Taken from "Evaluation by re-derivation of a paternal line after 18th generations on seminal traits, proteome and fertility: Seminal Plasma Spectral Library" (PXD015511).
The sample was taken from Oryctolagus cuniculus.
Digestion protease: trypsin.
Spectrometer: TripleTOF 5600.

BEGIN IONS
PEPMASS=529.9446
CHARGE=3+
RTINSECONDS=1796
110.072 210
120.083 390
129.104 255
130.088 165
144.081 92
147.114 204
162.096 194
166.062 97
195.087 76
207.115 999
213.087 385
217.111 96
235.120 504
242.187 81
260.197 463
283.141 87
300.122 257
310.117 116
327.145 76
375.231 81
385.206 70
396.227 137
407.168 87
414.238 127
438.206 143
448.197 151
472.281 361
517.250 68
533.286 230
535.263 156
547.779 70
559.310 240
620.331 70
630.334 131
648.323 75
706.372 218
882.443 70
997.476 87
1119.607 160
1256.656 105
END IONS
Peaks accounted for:
110.072  Imm-H
120.083  Imm-F
129.104  y1-H2O
130.088  y1-NH3
147.114  y1
195.087  internal-HG
207.115  a2
213.087  internal-PD
235.120  internal-PH
242.187  y2-H2O
260.197  y2
300.122  internal-SPD
310.117  internal-HGD
407.168  internal-PHGD
414.238  internal-GDKL
472.281  y4
535.263  internal-PHGDK
559.310  y5
620.331  y11-NH3(2+)
706.372  y6
882.443  b8
1119.607  y10
1256.656  y11
Putative peptide: SFPHGDKLFSPDLK (near certain, 99%)
Bonds covered: 7 of 13
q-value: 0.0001